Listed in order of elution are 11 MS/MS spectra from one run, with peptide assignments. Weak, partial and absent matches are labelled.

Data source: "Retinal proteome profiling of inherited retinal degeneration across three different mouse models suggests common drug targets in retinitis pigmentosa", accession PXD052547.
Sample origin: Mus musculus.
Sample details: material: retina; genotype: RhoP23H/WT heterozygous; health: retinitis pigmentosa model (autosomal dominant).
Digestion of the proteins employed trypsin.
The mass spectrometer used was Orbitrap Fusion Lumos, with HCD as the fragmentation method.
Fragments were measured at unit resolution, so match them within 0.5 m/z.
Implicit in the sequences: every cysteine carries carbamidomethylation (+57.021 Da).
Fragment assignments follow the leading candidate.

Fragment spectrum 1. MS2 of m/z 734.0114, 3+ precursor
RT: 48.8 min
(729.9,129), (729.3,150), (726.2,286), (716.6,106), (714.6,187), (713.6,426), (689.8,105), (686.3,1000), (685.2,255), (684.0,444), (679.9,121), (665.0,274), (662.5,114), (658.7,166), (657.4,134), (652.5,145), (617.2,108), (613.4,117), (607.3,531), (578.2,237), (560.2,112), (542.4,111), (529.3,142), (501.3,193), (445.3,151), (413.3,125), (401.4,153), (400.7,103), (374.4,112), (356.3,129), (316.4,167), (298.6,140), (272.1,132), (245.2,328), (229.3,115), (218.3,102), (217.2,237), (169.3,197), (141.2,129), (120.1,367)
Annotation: -
Top hit: unidentified

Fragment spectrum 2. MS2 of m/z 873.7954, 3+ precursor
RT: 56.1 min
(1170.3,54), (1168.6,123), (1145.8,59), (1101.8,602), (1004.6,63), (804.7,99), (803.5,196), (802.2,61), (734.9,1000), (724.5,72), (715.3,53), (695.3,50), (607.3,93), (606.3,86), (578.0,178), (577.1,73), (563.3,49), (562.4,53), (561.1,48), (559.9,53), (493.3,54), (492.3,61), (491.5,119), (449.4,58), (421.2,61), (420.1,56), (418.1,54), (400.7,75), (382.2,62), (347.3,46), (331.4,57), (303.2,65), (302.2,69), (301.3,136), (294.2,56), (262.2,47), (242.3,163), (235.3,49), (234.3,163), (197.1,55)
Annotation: -
Top hit: unknown

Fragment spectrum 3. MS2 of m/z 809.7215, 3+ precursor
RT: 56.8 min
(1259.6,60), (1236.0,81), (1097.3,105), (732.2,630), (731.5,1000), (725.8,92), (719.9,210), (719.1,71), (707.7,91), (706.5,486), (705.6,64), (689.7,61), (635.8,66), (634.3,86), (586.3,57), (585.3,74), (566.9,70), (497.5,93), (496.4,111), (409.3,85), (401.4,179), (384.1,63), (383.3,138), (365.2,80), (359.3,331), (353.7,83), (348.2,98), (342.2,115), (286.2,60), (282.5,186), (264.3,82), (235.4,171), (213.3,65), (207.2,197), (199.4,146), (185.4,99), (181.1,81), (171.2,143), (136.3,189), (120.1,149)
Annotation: {"359.3": "y3+ +PDK", "496.4": "y4+ +H", "706.5": "y6+ +PL", "731.5": "y20+++", "235.4": "b2+ +YA", "342.2": "y3-NH3+", "207.2": "a2+", "120.1": "F immonium", "136.3": "Y immonium", "707.7": "y6+ isotope"}
Top hit: YAPTTTPSPEDGFEVQPLHPDK via the M+1 peak 0.60; or YAPTTTPSPEDGFEVQ(deam)PLHPDK 0.15
Deamidation and a 13C precursor both add about 1 Da.

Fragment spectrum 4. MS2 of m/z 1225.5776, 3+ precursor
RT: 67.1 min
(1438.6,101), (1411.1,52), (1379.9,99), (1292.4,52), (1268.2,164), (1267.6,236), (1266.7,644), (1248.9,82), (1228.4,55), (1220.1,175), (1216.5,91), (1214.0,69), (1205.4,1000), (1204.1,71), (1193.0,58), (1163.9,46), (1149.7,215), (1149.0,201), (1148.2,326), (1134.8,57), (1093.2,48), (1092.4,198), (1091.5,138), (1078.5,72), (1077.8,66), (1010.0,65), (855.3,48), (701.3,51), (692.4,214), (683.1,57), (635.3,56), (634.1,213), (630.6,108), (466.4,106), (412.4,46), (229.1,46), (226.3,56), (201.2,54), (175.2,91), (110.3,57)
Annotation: {"175.2": "y1+ +R", "466.4": "y3+ +YQ", "692.4": "y5+ +PE", "855.3": "y6+ +Y", "1266.7": "y10+", "634.1": "y10++", "1379.9": "y11+ +L", "1214.0": "y20++", "1077.8": "y26+++", "229.1": "b2+ +VE", "630.6": "b6+", "701.3": "b7+ +A", "1248.9": "b11+", "1091.5": "b19++", "1148.2": "b20++ +I", "201.2": "a2+", "110.3": "H immonium", "1267.6": "y10+ isotope"}
Top hit: VEGGTWAVYERPNFSGHMYILPQGEYPEYQR via the M+1 peak 0.65; or VEGGTWAVYERPNFSGHMYILPQ(deam)GEYPEYQR 0.15

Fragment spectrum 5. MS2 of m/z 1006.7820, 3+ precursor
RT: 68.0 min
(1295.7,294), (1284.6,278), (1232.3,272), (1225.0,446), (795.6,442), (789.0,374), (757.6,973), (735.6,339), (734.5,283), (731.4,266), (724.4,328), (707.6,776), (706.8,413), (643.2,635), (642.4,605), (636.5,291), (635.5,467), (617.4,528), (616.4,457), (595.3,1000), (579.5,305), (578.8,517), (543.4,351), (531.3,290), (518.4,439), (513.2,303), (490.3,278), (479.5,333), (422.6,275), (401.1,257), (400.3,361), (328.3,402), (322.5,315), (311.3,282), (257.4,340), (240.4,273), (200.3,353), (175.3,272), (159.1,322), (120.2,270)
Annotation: {"175.3": "y1+ +R", "322.5": "y2+ +M(ox)", "595.3": "y4+ +SW", "724.4": "y5+ +E", "795.6": "y6+ +A", "1295.7": "y11+", "400.3": "b3+ +RQD", "642.4": "b5+ +LE", "757.6": "b6+ +D", "479.5": "b8++ +SL", "543.4": "b9++ +Q", "1284.6": "b11+ +AQ", "643.2": "b11++", "706.8": "b12++ +Q", "490.3": "y3-H2O+", "257.4": "a2+ or b4++", "120.2": "F immonium", "159.1": "W immonium"}
Top hit: RQDLEDSLQAQQYFADANEAESWM(ox)R via the M+1 peak 0.80; or RQDLEDSLQAQQ(deam)YFADANEAESWM(ox)R 0.05

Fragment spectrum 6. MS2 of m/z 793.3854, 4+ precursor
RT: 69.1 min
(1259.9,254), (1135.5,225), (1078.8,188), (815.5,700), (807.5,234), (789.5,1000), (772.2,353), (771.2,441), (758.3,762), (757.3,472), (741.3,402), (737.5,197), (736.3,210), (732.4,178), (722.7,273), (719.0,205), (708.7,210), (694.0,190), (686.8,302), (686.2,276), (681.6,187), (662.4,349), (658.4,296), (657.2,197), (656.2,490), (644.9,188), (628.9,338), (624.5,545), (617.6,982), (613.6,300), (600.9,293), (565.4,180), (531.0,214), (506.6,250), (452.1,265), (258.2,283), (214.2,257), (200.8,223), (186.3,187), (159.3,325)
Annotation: {"617.6": "y5+", "732.4": "y6+ +D", "565.4": "y10++", "686.2": "y13++ +ALG", "658.4": "b11++", "722.7": "b12++ +Q(deam)", "758.3": "b13++ +A", "662.4": "b17+++", "681.6": "b18+++ +G", "1078.8": "b19++ +N", "1135.5": "b20++ +I", "757.3": "b20+++", "159.3": "W immonium"}
Top hit: LLHSPHQNVCEQ(deam)AVWALGNIIGDGPQCR 0.25; or LLHSPHQN(deam)VCEQAVWALGNIIGDGPQCR 0.25; or LLHSPHQNVCEQAVWALGN(deam)IIGDGPQCR 0.15; or LLHSPHQ(deam)NVCEQAVWALGNIIGDGPQCR 0.15
The fragments leave the site open.

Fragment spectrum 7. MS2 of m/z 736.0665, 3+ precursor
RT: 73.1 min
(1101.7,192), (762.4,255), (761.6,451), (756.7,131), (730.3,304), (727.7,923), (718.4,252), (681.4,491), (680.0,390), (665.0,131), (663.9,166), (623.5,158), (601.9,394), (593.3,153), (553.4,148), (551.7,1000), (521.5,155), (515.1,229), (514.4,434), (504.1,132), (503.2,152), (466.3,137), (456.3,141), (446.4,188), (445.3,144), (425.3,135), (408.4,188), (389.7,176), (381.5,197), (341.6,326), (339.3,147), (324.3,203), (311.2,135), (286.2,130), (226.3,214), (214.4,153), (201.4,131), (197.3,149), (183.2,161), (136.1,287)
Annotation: {"761.6": "y7+", "381.5": "y7++", "1101.7": "y10+ +PQD", "551.7": "y10++", "456.3": "b5+", "681.4": "b7+ +PQ", "503.2": "b10++ or y9++", "553.4": "b6+ or b11++", "601.9": "y11++ or b12++", "730.3": "precursor-H2O+++", "762.4": "y7+ isotope"}
Top hit: PGTLSPQPLLTPQDPAALSFR 0.90

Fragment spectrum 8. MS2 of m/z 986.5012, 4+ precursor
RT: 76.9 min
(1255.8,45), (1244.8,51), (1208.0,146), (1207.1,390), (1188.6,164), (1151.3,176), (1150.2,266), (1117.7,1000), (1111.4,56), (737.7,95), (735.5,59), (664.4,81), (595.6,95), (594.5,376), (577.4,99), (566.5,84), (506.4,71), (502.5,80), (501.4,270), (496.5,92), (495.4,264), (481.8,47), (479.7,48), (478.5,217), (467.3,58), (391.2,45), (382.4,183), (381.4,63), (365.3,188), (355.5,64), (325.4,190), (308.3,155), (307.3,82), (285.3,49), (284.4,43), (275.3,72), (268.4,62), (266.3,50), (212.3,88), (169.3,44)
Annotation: {"275.3": "y2+ +KK", "501.4": "y4+ +PE", "664.4": "y5+ +Y", "735.5": "y6+ +A", "1255.8": "y10+", "1150.2": "y30+++", "212.3": "b2+ +NP", "325.4": "b3+ +L", "382.4": "b4+ +G", "495.4": "b5+ +L", "594.5": "b6+ +V", "307.3": "b3-H2O+", "308.3": "b3-NH3+", "365.3": "b4-NH3+", "478.5": "b5-NH3+", "577.4": "b6-NH3+", "467.3": "a5+", "566.5": "a6+", "496.5": "b5+ isotope", "502.5": "y4+ isotope", "595.6": "b6+ isotope"}
Top hit: NPLGLVPVLENSQGHLVTESVITCEYLDEAYPEKK via the M+1 peak 0.60; or NPLGLVPVLEN(deam)SQGHLVTESVITCEYLDEAYPEKK 0.15; or NPLGLVPVLENSQ(deam)GHLVTESVITCEYLDEAYPEKK 0.10

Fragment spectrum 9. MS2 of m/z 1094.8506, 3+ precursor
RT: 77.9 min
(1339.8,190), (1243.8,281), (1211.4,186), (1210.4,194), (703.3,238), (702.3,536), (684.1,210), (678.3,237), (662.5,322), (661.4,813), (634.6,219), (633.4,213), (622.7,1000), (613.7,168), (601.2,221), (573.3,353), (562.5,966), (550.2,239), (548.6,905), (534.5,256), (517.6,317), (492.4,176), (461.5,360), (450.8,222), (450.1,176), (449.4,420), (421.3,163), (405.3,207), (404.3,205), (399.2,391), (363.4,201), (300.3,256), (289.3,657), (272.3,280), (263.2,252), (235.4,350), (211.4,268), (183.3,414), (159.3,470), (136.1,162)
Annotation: {"289.3": "y2+ +NR", "404.3": "y3+ +D", "461.5": "y4+ +G", "548.6": "y5+ +S", "517.6": "y9++", "1243.8": "y11+ +PI", "622.7": "y11++", "550.2": "y14+++ +CDE", "263.2": "b2+ +YV", "449.4": "b3+ +W", "562.5": "b4+ +L", "661.4": "b5+ +V", "272.3": "y2-NH3+", "235.4": "a2+", "421.3": "a3+", "534.5": "a4+", "633.4": "a5+", "136.1": "Y immonium", "159.3": "W immonium", "662.5": "b5+ isotope"}
Top hit: YVWLVYEQEQPLSCDEPILSNK(carb)SGDNR 0.40

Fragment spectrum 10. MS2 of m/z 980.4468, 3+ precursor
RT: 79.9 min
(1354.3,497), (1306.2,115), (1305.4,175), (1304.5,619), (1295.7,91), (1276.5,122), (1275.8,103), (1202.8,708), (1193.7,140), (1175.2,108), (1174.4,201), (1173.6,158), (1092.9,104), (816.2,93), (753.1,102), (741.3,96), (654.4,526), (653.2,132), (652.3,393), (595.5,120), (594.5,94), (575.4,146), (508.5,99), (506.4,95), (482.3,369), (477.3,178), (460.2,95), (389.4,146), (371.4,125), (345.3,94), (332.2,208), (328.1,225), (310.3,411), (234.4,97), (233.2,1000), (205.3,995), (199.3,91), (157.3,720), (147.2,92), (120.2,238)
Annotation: {"147.2": "y1+ +K", "310.3": "y2+ +Y", "482.3": "y4+ +GD", "595.5": "y5+ +I", "652.3": "y6+ +G", "1193.7": "y10+", "1173.6": "y20++", "1275.8": "y22++ +FG", "1304.5": "y23++ +G", "233.2": "b2+ +TM", "332.2": "b3+ +V", "389.4": "b4+ +G", "371.4": "b4-H2O+", "575.4": "b6-H2O+", "1306.2": "b24-H2O++", "205.3": "a2+", "508.5": "a5+", "120.2": "F immonium", "653.2": "y6+ isotope"}
Top hit: TMVGFGPEDDHFVAELTYNYGIGDYK via the M+1 peak 0.70

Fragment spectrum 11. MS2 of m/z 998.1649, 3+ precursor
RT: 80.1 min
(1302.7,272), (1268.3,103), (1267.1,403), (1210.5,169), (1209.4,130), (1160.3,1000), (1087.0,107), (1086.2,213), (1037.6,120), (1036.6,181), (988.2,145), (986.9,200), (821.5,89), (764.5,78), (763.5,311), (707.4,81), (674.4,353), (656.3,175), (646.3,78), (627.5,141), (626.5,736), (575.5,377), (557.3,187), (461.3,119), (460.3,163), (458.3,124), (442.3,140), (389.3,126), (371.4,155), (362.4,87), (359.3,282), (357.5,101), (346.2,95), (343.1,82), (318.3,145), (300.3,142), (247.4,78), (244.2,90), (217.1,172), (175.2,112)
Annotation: {"175.2": "y1+ +R", "359.3": "y3+ +AL", "458.3": "y4+ +V", "626.5": "y6+ +PA", "763.5": "y7+ +H", "986.9": "y18++", "1036.6": "y19++ +V", "1086.2": "y20++ +V", "1209.4": "y22++ +VF", "1267.1": "y23++ +D", "217.1": "b2+ +TD", "318.3": "b3+ +T", "389.3": "b4+ +A", "460.3": "b5+ +A", "674.4": "b7+ +DV", "821.5": "b8+ +F", "442.3": "b5-H2O+", "557.3": "b6-H2O+", "656.3": "b7-H2O+", "646.3": "a7+", "627.5": "y6+ isotope", "764.5": "y7+ isotope"}
Top hit: TDTAADVFVVFTDNETFAGQVHPAVALR via the M+1 peak 0.55; or TDTAADVFVVFTDN(deam)ETFAGQVHPAVALR 0.15